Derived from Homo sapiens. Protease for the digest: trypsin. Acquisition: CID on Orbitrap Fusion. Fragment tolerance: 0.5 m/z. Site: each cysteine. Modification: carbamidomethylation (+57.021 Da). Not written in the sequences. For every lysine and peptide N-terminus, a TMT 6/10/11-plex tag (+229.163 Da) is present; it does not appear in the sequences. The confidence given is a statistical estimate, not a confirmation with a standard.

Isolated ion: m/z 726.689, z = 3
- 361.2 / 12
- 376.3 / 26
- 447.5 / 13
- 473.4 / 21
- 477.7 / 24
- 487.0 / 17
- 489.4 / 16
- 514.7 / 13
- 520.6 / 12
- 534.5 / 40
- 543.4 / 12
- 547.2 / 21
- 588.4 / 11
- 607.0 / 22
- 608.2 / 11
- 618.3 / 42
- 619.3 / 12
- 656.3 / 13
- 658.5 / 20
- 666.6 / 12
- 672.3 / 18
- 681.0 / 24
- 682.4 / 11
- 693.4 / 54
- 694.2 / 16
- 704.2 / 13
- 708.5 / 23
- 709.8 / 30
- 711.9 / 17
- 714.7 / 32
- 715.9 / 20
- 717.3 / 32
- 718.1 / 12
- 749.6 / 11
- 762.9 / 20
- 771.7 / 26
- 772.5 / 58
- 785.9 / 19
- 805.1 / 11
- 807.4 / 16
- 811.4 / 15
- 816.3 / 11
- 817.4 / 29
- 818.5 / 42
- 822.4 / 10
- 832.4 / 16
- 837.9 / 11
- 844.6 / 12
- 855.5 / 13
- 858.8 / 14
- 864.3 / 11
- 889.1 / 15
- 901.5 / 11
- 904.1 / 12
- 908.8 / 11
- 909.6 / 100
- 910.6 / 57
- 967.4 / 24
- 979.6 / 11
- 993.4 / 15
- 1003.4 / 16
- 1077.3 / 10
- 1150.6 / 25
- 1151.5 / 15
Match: IEFDEDDGPITVADAWR (0.99)
Mods: only the fixed ones; Calculated mass: 2177.0480 Da; Explained intensity: 24%; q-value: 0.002; From protein: E3 ubiquitin-protein ligase RNF19B (RNF19B, Q6ZMZ0); Protein positions: 458-474; Species: Homo sapiens; Neutral mass: 2177.045 Da
Fragment annotation:
y2 361.2
y9(2+) 514.7
y10(2+) 543.4
y4 547.2
y5 618.3
y12(2+) 658.5
b10(2+) 681.0
y6 717.3
y7 818.5
b15(2+) 909.6